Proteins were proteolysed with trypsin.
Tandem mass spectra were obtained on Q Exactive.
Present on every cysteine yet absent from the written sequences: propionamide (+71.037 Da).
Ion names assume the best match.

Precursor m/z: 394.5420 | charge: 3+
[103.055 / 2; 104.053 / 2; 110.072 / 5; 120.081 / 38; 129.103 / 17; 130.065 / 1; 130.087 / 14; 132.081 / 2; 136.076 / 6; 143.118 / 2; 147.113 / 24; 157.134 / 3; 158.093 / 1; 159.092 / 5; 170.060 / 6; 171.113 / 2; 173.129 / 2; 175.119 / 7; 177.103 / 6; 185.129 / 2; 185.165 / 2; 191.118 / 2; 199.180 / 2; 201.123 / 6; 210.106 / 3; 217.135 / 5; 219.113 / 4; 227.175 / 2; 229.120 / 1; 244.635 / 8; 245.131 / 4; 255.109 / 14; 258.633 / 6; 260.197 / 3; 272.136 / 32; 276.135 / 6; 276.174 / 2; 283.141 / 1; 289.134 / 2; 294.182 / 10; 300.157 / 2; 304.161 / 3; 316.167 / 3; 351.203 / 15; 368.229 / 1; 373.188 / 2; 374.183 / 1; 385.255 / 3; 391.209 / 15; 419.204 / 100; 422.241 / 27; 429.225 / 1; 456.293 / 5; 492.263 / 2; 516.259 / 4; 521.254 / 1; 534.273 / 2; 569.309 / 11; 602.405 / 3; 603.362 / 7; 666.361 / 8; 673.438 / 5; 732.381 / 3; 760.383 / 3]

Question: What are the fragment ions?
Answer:
147.113 y1 +K
294.182 y2 +F
351.203 y3 +G
422.241 y4 +A
569.309 y5 +F
666.361 y6 +P
272.136 b2 +DR
419.204 b3 +F
210.106 b3²⁺
516.259 b4 +P
258.633 b4²⁺
760.383 b6 +PF
129.103 y1-H2O
130.087 y1-NH3
255.109 b2-NH3
391.209 a3
732.381 a6
191.118 FA-CO internal
217.135 FP-CO internal
219.113 FA internal
245.131 FP internal
276.135 FAG internal
316.167 PFA internal
373.188 PFAG internal
120.081 imm F

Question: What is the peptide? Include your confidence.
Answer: DRFPPFAGFK
Confidence: very strong, 99%